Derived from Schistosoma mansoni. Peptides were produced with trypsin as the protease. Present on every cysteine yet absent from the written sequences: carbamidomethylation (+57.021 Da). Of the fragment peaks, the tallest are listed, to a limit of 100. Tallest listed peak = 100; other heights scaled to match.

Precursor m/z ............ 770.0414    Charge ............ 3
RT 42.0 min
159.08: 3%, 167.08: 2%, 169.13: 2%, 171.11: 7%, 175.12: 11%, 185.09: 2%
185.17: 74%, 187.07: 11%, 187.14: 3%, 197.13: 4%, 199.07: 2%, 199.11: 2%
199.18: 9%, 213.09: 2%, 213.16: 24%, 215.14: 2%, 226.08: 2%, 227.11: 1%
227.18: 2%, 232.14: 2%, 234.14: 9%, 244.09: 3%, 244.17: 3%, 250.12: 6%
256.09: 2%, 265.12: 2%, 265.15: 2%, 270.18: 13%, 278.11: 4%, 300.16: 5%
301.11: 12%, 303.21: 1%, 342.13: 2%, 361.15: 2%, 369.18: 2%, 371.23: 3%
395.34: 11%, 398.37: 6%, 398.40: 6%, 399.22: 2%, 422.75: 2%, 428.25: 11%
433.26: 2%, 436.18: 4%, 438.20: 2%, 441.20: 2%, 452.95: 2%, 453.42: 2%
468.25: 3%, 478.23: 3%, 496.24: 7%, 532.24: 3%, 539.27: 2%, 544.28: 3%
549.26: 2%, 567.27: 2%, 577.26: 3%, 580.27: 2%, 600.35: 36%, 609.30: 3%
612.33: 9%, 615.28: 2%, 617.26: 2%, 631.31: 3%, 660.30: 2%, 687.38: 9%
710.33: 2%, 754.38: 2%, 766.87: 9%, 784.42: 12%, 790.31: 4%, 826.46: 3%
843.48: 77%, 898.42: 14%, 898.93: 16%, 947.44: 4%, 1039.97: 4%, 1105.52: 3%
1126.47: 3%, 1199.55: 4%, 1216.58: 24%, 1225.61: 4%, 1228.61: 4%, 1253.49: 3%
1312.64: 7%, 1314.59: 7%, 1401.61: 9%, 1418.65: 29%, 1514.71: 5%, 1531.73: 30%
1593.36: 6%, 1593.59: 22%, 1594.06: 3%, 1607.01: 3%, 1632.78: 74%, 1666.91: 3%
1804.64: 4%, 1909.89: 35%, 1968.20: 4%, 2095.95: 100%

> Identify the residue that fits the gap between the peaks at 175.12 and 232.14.
For a gap of 57.02, the match is glycine (G), with residue mass 57.02.

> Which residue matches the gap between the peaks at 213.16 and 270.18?
A difference of 57.02 is observed; it matches glycine (G), residue mass 57.02.

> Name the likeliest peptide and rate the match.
{"VLGENYTLSDEEDSRPATVGR": 0.99}

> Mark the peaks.
GE-CO internal (159.08); LG internal (171.11); y1 (175.12); a2 (185.17); GE internal (187.07); TL-CO internal (187.14); TL-H2O internal (197.13); b2 (213.16); TL internal (215.14); EN-H2O internal (226.08); y2 (232.14); EN internal (244.09); NY-CO internal (250.12); YT internal (265.12); b3 (270.18); NY internal (278.11); LGE internal (300.16); GEN internal (301.11); a4 (371.23); b4 (399.22); b5-NH3 (496.24); y10++ (544.28); y6 (600.35); y8-NH3 (826.46); y8 (843.48); y16++ (898.42); y19-NH3++ (1039.97); y11 (1216.58); y12-NH3 (1314.59); y13-NH3 (1401.61); y13 (1418.65); y14-NH3 (1514.71); y14 (1531.73); y15 (1632.78); y17 (1909.89); y19 (2095.95)

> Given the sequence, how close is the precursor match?
The computed m/z is 770.0399; the error is therefore +1.9 ppm.

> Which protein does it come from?
116 kDa U5 small nuclear ribonucleoprotein component (A0A3Q0KJE0), residues 520 to 540.

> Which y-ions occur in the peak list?
y1, y2, y6, y8, y10, y11, y13, y14, y15, y16, y17 and y19.